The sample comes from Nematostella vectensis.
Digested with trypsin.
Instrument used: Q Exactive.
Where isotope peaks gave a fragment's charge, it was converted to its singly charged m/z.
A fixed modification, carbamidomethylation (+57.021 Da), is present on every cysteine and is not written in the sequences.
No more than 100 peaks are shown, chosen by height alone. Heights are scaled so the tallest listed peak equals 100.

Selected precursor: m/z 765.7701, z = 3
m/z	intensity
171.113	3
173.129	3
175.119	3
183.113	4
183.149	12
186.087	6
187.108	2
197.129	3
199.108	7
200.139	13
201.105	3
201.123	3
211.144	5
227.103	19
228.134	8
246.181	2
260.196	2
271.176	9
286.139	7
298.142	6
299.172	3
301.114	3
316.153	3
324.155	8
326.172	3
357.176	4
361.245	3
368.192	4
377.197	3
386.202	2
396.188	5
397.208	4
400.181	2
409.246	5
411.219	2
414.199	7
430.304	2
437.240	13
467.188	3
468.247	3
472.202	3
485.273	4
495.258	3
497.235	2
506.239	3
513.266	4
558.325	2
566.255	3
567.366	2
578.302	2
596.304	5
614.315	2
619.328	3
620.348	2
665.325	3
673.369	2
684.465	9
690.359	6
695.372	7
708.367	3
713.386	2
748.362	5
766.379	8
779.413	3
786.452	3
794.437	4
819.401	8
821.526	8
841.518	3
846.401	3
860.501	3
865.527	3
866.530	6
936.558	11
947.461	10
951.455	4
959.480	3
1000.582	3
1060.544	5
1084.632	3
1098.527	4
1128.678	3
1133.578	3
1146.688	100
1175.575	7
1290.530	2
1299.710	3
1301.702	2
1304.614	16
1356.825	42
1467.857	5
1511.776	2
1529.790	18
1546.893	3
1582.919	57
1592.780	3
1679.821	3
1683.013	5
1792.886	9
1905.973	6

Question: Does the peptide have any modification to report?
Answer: The answer is no.

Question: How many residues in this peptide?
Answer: Residues: 22.

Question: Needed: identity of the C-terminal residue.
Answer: Lysine (K).

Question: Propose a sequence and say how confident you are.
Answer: GAGLDVTVPEPIPLDHPLLTLK - 0.99

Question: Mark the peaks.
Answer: 260.196 -> y2, 361.245 -> y3, 684.465 -> y6, 821.526 -> y7, 936.558 -> y8, 1146.688 -> y10, 1356.825 -> y12, 1582.919 -> y14, 186.087 -> b3, 299.172 -> b4, 414.199 -> b5, 513.266 -> b6, 614.315 -> b7, 713.386 -> b8, 1128.678 -> y10-H2O, 1467.857 -> y13-H2O, 396.188 -> b5-H2O, 495.258 -> b6-H2O, 596.304 -> b7-H2O, 695.372 -> b8-H2O, 271.176 -> a4, 386.202 -> a5, 485.273 -> a6, 171.113 -> internal-GL, 173.129 -> internal-VT-CO, 183.113 -> internal-VT-H2O, 183.149 -> internal-PI-CO, 197.129 -> internal-VP, 199.108 -> internal-PE-CO, 201.123 -> internal-VT, 211.144 -> internal-PI, 227.103 -> internal-PE, 286.139 -> internal-GLD, 298.142 -> internal-DVT-H2O, 316.153 -> internal-DVT, 324.155 -> internal-PEP, 326.172 -> internal-VPE, 357.176 -> internal-AGLD, 437.240 -> internal-PEPI, 673.369 -> internal-PIPLDH

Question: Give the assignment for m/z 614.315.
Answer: At m/z 614.315 the ion is b7, which denotes the first 7 residues (GAGLDVT), charge 1+.

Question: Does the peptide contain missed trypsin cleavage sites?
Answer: No site was missed.